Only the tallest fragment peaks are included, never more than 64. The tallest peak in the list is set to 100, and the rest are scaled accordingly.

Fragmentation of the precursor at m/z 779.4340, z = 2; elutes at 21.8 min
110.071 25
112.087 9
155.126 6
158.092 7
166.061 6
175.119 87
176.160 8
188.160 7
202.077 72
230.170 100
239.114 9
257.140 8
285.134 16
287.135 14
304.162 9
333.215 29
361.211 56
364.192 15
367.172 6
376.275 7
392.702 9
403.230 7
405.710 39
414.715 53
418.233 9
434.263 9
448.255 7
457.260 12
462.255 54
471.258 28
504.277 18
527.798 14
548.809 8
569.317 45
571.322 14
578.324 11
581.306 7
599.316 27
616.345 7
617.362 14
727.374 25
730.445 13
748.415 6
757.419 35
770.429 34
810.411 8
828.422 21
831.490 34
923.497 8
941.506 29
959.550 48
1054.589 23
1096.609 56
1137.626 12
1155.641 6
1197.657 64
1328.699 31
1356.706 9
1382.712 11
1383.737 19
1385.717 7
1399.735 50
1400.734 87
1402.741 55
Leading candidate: [TMT6plex]-MTHQTIITVER
Conf.: 99%
Modifications: a TMT 6/10/11-plex tag on the N-terminus | Elemental formula: C64[13C]4H117N18[15N]O20S | Mass error: -0.8 ppm | Matched intensity: 70% | Stretches of unproven order: none
Peaks accounted for: intact tag 230.170 | y1 175.119 | y10 1197.657 | b1 361.211 | y9 1096.609 | b2 462.255 | b5^2+ 414.715 | y8 959.550 | b8-18^2+ 569.317 | b5-18^2+ 405.710 | parent-18^2+ 770.429 | y7 831.490 | b6 941.506 | a1 333.215 | b6^2+ 471.258 | b3 599.316 | immonium H 110.071 | b4 727.374 | b7 1054.589 | b5 828.422 | b10 1383.737 | y4 504.277 | y2-17 287.135 | a3 571.322 | b7^2+ 527.798 | y5 617.362 | y6 730.445 | b8-18 1137.626 | b8^2+ 578.324 | int. TH 239.114 | immonium R-17 112.087 | a2 434.263 | y2 304.162 | y9^2+ 548.809 | b6-18 923.497 | b5-18 810.411 | y1-17 158.092 | y3 403.230 | b3-18 581.306 | b8 1155.641 | int. THQ 367.172

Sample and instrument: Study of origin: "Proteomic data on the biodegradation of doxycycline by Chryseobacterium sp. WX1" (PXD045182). The sample was prepared from Chryseobacterium sp. P567. enzyme=trypsin. The instrument was Orbitrap Exploris 480, and the fragmentation method was HCD.